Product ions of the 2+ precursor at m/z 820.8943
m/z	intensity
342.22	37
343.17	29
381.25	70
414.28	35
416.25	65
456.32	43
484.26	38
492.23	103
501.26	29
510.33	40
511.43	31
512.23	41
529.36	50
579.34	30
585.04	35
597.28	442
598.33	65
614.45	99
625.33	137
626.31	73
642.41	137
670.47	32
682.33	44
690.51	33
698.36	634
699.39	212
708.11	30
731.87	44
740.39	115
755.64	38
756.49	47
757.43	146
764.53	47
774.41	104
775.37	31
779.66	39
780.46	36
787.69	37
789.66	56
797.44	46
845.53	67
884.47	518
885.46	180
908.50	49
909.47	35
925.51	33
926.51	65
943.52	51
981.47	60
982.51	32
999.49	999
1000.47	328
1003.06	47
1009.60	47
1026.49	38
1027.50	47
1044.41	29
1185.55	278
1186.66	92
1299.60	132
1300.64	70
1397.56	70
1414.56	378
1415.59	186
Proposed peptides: {"LLDNWDSVTST(+27.99)FSK": 0.45, "LLDNWDSVTSTFS(+27.99)K": 0.35, "LLDNWDSVTS(+27.99)TFSK": 0.10}
Localization is not certain.
Source protein: Apolipoprotein A-I (APOA1, P02647); Residues: 70-83; Neutral mass: 1639.774 Da
Assignments (best match): 381.25 is y3; 510.33 is y4; 597.28 is y5; 698.36 is y6; 797.44 is y7; 884.47 is y8; 999.49 is y9; 1185.55 is y10; 1299.60 is y11; 1414.56 is y12; 764.53 is y13^2; 342.22 is b3; 456.32 is b4; 642.41 is b5; 757.43 is b6; 943.52 is b8; 1044.41 is b9; 492.23 is y4-H2O; 579.34 is y5-H2O; 981.47 is y9-H2O; 1397.56 is y12-NH3; 625.33 is b5-NH3; 740.39 is b6-NH3; 925.51 is b8-H2O; 926.51 is b8-NH3; 1026.49 is b9-H2O; 1027.50 is b9-NH3; 614.45 is a5; 598.33 is y5 M+1; 626.31 is b5-NH3 M+1; 699.39 is y6 M+1; 885.46 is y8 M+1; 1000.47 is y9 M+1; 1186.66 is y10 M+1; 1300.64 is y11 M+1; 1415.59 is y12 M+1

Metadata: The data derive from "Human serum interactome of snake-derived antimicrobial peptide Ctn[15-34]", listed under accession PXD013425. The sample was obtained from Homo sapiens. Protease: trypsin. Which instrument and fragmentation? LTQ Orbitrap Velos and CID. Low-resolution MS/MS; allow 0.5 m/z on fragment masses.